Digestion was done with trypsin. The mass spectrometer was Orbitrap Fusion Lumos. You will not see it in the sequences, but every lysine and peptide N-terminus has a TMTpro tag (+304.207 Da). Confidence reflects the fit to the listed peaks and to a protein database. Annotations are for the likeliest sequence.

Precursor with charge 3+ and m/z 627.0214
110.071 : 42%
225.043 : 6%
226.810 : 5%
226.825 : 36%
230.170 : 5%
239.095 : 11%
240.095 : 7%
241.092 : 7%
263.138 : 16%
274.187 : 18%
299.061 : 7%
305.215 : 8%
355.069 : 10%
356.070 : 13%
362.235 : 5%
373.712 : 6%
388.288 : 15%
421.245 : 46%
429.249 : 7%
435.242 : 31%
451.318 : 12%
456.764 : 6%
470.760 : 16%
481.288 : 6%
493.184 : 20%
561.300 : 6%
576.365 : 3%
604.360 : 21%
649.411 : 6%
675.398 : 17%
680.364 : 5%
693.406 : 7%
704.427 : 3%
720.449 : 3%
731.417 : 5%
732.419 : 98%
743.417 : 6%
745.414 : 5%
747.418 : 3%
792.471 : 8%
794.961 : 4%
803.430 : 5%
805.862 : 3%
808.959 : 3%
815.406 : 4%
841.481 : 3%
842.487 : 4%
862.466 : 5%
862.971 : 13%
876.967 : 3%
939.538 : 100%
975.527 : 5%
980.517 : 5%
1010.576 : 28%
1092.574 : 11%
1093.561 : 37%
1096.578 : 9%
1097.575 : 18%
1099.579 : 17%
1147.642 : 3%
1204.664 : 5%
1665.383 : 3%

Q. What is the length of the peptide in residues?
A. Length: 15 residues.

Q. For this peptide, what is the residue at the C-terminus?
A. F, phenylalanine.

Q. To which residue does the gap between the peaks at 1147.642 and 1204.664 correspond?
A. The separation is 57.022, consistent with glycine (G) at residue mass 57.021.

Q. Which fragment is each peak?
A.
- 263.138: y2+
- 743.417: y6+
- 842.487: y7+
- 939.538: y8+
- 1010.576: y9+
- 1147.642: y10+
- 1204.664: y11+
- 362.235: b1+
- 604.360: b3+
- 675.398: b4+
- 732.419: b5+
- 435.242: b6++
- 470.760: b7++
- 808.959: b13++
- 576.365: a3+
- 704.427: a5+
- 481.288: internal PVQR
- 110.071: immonium H
- 305.215: tag ion

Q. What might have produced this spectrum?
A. GLEAGHAPVQRPVPF - 0.99

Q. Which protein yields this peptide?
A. Microcin C7 self-immunity protein (mccF, Q6MLQ7), residues 272 to 286.

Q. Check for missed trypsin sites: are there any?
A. Count: 0.